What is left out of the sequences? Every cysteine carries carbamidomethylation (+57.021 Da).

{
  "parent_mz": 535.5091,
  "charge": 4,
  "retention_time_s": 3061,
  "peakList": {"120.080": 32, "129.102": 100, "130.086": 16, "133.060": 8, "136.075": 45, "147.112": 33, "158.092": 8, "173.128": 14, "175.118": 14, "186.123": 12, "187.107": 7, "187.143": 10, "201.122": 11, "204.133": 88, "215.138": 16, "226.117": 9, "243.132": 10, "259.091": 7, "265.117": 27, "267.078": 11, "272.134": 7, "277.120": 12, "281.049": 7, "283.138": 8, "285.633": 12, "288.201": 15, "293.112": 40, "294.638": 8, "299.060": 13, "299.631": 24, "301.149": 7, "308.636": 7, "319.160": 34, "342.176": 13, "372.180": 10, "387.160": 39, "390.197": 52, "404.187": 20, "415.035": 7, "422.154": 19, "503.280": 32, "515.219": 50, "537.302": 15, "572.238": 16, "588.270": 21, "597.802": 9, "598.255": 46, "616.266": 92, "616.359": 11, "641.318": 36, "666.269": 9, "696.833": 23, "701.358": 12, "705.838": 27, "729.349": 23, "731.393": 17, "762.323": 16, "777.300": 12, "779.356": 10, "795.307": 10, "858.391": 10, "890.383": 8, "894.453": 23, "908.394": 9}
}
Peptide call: RDDQTLESGDKYDIIADGK
Reliability: 0.99
Formula: C89H143N25O36
Monoisotopic mass: 2138.0128 Da
Intensity explained: 70%
Backbone bonds with an ion: 15 of 18
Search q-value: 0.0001
Protein match: Titin (Ttn, A2ASS6)
Protein's organism: Mus musculus
Observed mass: 2138.007 Da
Order not fixed by the main ion series: R1-D2, G9-K11
Peaks accounted for:
y1-H2O	129.102
y1-NH3	130.086
Y immonium	136.075
y1	147.112
y2-H2O	186.123
y2-NH3	187.107
TL-CO internal	187.143
y2	204.133
TL internal	215.138
LE internal	243.132
b2	272.134
b5-H2O^2+	299.631
y3-H2O	301.149
b5^2+	308.636
y3	319.160
b3	387.160
y4	390.197
y5	503.280
b4	515.219
a5	588.270
y11^2+	597.802
b5-H2O	598.255
b5	616.266
y6	616.359
y12^2+	641.318
y13-H2O^2+	696.833
a6	701.358
y13^2+	705.838
b6	729.349
y7	731.393
b13^2+	762.323
b7	858.391
y8	894.453

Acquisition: Sample origin: Mus musculus. The study examines how pancreatic cancer-induced cachexia changes the active kinome of skeletal muscle. Mice received orthotopic pancreatic cancer cells or a sham surgery. Quadriceps muscle was collected when tumour-bearing mice showed cachexia and was profiled by kinase inhibitor bead enrichment and LC-MS/MS. The sample: strain: C57BL/6J; material: quadriceps muscle; extract: multiplexed kinase inhibitor bead enrichment. The proteins were cleaved with trypsin. Spectra from Q Exactive HF, fragmentation method HCD.